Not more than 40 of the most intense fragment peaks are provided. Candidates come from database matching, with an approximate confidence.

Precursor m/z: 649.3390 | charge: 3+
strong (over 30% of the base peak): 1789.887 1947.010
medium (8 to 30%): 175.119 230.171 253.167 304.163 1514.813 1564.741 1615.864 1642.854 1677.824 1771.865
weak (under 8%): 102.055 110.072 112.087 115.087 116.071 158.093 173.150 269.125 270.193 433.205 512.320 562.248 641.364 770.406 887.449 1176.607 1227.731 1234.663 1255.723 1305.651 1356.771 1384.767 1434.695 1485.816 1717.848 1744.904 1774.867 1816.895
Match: LRLEEEQK[+229.1629]EEEER
Probability correct: 99%
Alternative assignments: none close
Elemental formula: C78[13C]4H137N22[15N]O31; Mass error: -0.2 ppm; Bond coverage: 9 of 12; Protein: DDRGK domain-containing protein 1 (DDRGK1, Q96HY6); Precursor neutral mass: 1944.995 Da
Fragment ions: [(175.12, "y1"), (304.16, "y2"), (433.21, "y3"), (562.25, "y4"), (1176.61, "y7"), (1305.65, "y8"), (1434.70, "y9"), (270.19, "b2"), (512.32, "b4"), (641.36, "b5"), (770.41, "b6"), (1255.72, "b8"), (1384.77, "b9"), (1642.85, "b11"), (158.09, "y1-NH3"), (253.17, "b2-NH3"), (1227.73, "a8"), (1356.77, "a9"), (102.06, "immonium E"), (112.09, "immonium R-NH3"), (230.17, "cleaved tag")]

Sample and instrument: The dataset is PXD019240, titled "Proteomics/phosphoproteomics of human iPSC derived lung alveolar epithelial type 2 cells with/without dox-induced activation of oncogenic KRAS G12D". The specimen is from Homo sapiens. Conditions of this sample: strain: iPSC line with NKX2-1 GFP and SFTPC tdTomato reporters; material: iPSC-derived alveolar epithelial type 2 cells; genotype: doxycycline-inducible KRAS G12D in AAVS1; extract: whole proteome; tmt mix: doxycycline vs vehicle. Protease used: trypsin. The instrument in this experiment was Q Exactive HF-X. Where isotope peaks gave a fragment's charge, it was converted to its singly charged m/z.